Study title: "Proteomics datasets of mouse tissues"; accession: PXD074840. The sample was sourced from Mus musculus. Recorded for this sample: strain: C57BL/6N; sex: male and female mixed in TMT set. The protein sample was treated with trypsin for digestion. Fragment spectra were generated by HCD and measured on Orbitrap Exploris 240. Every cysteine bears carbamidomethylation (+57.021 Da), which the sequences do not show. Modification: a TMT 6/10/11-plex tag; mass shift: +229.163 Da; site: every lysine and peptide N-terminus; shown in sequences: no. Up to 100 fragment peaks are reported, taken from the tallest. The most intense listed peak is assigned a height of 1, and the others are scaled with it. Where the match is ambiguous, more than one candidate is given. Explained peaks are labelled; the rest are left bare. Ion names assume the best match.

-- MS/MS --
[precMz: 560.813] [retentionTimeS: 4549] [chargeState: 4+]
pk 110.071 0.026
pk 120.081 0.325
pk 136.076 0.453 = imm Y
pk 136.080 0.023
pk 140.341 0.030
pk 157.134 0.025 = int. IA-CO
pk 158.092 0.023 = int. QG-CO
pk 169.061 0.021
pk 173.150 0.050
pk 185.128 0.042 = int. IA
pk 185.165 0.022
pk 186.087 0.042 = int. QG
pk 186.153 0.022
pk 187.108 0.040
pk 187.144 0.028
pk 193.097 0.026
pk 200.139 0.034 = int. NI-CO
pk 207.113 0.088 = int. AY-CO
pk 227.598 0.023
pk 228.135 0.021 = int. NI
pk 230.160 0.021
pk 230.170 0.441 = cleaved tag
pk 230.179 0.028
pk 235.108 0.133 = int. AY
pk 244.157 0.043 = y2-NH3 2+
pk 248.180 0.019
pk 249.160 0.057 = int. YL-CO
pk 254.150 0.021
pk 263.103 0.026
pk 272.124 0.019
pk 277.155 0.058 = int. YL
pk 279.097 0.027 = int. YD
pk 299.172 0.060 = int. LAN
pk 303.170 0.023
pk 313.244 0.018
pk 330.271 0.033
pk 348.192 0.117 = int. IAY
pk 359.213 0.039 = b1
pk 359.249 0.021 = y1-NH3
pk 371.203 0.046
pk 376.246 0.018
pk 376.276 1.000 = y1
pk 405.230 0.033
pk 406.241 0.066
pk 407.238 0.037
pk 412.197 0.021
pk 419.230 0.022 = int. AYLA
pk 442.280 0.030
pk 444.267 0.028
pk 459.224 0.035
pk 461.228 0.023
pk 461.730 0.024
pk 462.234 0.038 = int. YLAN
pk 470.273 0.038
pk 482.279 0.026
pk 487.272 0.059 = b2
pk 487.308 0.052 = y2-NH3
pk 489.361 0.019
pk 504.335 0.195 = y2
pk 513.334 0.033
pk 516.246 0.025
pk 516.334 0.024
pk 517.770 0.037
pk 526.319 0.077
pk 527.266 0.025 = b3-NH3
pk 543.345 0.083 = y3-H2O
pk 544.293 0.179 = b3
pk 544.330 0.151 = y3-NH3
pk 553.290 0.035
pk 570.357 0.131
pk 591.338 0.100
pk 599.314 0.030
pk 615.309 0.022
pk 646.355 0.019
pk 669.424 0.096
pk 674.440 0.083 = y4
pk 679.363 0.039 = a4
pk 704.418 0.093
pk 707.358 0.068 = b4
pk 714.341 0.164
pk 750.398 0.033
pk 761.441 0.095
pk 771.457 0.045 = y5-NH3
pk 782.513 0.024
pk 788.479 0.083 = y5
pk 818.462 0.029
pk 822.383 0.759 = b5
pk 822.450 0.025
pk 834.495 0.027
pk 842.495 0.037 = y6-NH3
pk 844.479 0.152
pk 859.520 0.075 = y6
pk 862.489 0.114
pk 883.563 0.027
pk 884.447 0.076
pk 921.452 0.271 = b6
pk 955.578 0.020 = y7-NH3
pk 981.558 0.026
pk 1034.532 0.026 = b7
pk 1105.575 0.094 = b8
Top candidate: EQGYDVIAYLANIGQK
Match probability: 0.99
Modifications: only the fixed ones
Monoisotopic mass: 2239.2254 Da
Intensity explained: 65%
Cleavages seen: 13 of 15
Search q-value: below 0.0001
Species: Mus musculus
Residues whose order the peaks leave open: Y9-L10, I13-G14